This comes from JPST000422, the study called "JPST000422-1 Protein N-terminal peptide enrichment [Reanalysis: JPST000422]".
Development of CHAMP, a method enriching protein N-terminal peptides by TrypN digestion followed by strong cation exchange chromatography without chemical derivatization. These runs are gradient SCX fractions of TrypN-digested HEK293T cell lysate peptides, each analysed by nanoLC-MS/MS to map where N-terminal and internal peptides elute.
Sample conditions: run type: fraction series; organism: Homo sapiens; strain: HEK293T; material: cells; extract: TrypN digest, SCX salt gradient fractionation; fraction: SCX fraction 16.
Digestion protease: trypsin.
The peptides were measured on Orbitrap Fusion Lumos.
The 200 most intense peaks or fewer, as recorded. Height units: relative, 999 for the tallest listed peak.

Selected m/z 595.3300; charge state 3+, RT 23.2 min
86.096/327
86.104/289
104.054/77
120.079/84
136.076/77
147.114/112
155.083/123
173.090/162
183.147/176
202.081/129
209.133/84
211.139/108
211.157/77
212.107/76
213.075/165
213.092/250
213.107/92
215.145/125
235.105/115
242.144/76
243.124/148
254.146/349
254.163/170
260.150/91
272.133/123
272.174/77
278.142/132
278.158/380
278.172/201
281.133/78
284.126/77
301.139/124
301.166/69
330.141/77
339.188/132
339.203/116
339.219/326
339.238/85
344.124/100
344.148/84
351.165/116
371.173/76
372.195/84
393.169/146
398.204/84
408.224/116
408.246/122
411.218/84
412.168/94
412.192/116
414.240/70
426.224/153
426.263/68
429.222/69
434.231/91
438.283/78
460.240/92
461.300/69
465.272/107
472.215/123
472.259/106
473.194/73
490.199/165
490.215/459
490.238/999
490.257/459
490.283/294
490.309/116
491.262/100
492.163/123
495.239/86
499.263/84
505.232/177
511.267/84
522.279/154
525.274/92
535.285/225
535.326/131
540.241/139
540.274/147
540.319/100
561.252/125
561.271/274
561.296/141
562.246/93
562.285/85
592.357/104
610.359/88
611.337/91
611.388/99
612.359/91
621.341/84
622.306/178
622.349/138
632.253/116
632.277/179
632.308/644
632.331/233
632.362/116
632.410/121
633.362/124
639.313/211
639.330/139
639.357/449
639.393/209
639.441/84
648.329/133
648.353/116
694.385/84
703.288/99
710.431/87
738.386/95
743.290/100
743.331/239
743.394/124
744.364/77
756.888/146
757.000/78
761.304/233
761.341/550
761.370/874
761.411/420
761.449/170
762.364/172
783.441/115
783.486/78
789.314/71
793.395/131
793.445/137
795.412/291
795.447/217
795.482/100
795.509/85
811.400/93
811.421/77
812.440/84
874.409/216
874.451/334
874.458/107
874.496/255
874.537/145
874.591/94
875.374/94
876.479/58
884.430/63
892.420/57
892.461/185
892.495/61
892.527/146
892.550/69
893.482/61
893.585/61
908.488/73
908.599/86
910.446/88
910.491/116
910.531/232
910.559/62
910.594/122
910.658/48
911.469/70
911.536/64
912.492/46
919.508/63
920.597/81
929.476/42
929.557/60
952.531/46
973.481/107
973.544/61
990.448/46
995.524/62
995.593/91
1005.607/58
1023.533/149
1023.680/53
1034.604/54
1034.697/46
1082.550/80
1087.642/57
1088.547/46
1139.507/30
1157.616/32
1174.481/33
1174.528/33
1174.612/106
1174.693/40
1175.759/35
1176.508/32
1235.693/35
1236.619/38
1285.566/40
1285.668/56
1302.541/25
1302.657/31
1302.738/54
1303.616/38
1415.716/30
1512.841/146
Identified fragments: 147.114 y1+ +K, 278.158 y2+ +M, 393.169 y3+ +D, 490.238 y4+ +P, 561.271 y5+ +A, 281.133 y5++, 632.308 y6+ +A, 761.341 y7+ +E, 874.451 y8+ +I, 973.481 y9+ +V, 1174.612 y11+ +SN, 1302.657 y12+ +Q, 1415.716 y13+ +L, 756.888 y14++ +P, 173.090 b2+ +AT, 610.359 b6+, 811.421 b8+ +SN, 910.491 b9+ +V, 472.215 y4-H2O+, 473.194 y4-NH3+, 272.133 y5-H2O++, 743.331 y7-H2O+, 429.222 y8-NH3++, 535.285 y10-H2O++, 1285.566 y12-NH3+, 155.083 b2-H2O+, 254.146 b3-H2O+, 592.357 b6-H2O+, 793.445 b8-H2O+, 892.461 b9-H2O+, 893.482 b9-NH3+, 1005.607 b10-H2O+, 783.441 a8+, 284.126 internal APD, 330.141 internal QSN, 339.203 internal PLQ, 344.124 internal PDM, 414.240 internal SNVI, 540.274 internal PLQSN, 86.096 immonium L/I, 104.054 immonium M, 562.285 y5+ iso1
Proposed peptides:
1) ATVPLQSNVIEAAPDMK	high, 99%
Modified residues: none
Chemical formula: C77H130N20O26S
Calculated mass: 1782.9186 Da
Precursor error: +27.8 ppm
Cleavages seen: 14 of 16
Observed mass: 1782.968 Da
Residues whose order the peaks leave open: A1-T2, S7-N8